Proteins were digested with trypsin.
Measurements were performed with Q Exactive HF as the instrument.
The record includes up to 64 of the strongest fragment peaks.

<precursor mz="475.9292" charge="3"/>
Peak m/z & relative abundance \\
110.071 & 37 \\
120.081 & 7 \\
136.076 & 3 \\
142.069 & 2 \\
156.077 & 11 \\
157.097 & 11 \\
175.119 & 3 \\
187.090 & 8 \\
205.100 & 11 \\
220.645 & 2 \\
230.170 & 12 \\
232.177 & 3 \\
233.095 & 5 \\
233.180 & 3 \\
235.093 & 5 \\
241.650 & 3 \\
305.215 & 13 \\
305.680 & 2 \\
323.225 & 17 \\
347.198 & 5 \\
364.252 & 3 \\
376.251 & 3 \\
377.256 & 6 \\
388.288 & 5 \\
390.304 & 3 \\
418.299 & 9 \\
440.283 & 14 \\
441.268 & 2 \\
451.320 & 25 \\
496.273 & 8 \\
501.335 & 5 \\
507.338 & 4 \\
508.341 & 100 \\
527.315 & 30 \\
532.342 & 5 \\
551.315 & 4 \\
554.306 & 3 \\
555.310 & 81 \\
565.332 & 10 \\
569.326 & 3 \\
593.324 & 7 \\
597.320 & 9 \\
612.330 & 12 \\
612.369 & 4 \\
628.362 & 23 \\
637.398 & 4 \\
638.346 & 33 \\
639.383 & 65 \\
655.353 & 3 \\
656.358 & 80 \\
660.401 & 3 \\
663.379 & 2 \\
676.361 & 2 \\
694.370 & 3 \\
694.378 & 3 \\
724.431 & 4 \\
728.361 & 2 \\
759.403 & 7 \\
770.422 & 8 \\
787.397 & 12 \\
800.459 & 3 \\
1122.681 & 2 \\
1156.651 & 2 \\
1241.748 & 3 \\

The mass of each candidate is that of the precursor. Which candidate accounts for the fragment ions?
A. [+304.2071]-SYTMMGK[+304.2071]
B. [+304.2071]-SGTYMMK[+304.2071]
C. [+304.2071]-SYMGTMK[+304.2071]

It's A: [+304.2071]-SYTMMGK[+304.2071].

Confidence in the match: 0.99
Fragment matches:
y(1)+ +K[+304.2071] 451.320
y(2)+ +G 508.341
y(3)+ +M 639.383
y(4)+ +M 770.422
b(2)+ +[+304.2071]-SY 555.310
b(3)+ +T 656.358
b(4)+ +M 787.397
b(3)-H2O+ 638.346
a(1)+ 364.252
a(2)+ 527.315
a(3)+ 628.362
a(4)+ 759.403
int(TM-CO) 205.100
int(TM) 233.095
Imm-Y 136.076
intact tag 305.215